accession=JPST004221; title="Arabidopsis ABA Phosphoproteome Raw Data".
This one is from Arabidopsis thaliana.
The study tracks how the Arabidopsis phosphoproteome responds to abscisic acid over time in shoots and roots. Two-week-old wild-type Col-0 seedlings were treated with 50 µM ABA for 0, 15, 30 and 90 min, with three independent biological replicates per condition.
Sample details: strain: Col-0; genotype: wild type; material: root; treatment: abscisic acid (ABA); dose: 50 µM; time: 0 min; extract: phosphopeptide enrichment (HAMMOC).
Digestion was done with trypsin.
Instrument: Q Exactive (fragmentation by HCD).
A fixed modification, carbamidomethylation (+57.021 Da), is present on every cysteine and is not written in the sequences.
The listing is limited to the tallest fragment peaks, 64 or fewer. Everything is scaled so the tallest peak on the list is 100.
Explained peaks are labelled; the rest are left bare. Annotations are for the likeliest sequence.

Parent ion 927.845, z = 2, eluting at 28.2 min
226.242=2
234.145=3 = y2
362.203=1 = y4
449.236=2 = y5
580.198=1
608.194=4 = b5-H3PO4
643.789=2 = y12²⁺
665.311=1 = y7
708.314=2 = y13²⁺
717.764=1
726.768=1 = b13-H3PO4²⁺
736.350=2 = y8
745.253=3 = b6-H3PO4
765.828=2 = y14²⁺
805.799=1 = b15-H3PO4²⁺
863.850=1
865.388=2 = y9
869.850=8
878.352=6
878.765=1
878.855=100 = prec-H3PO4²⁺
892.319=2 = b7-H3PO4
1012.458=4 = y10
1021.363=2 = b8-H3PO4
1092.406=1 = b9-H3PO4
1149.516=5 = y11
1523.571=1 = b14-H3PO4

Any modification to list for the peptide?
Yes; acetylation on the N-terminus and phosphorylation on S1.

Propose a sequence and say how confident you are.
{"(+42.01)-S(+79.97)DDEHHFEASESGASK": "confident, 99%"}

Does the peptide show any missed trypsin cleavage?
Zero.

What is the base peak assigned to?
The peak at m/z 878.855 comes from prec-H3PO4²⁺, that is, the whole peptide after loss of phosphoric acid.

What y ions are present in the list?
y2, y4, y5, y7, y8, y9, y10, y11, y12, y13 and y14.

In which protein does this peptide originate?
Eukaryotic translation initiation factor 5A-2 (ELF5A-2, Q93VP3), residues 2 to 17; number of other genes with the same peptide: 1.